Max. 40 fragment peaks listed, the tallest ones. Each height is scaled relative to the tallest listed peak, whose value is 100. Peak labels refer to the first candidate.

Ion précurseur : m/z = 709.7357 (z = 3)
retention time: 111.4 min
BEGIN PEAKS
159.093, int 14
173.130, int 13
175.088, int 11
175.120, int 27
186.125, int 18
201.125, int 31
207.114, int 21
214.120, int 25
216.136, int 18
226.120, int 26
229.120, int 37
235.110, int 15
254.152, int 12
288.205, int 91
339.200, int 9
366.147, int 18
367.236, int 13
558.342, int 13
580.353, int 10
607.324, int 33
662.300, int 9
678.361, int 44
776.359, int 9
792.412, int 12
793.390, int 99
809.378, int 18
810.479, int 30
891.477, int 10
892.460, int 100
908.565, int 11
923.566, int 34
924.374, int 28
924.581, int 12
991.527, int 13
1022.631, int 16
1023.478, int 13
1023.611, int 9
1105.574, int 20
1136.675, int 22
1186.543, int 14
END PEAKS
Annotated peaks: y1 +R = 175.120, y2 +L = 288.205, y5 +GFD = 607.324, y6 +A = 678.361, y7 +N[Deamidated] = 793.390, y8 +V = 892.460, y9 +V = 991.527, y10 +N = 1105.574, b2 +ID = 229.120, b8 = 810.479, b9 +I = 923.566, b10 +V = 1022.631, b11 +N = 1136.675, y7-NH3 = 776.359, a2 = 201.125, internal VN-CO = 186.125, internal VN = 214.120, internal SK = 216.136, internal PGV = 254.152, internal PGVI = 367.236, internal PGVIVN = 580.353
Shortlist:
1. IDLSKPGVIVNVVN[Deamidated]AGFDLR 0.99
Molecular formula: C96H159N25O29; Precursor mass error: +5.5 ppm; Matched intensity: 72%; Bond coverage: 11 of 19; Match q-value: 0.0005; Order taken from the database: I1-D2, L3-V8, G16-D18

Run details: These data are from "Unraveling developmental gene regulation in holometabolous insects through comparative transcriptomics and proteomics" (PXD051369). The sample was taken from Bombyx mori. The protease used was trypsin. Fragmentation: HCD; instrument: Orbitrap Exploris 480.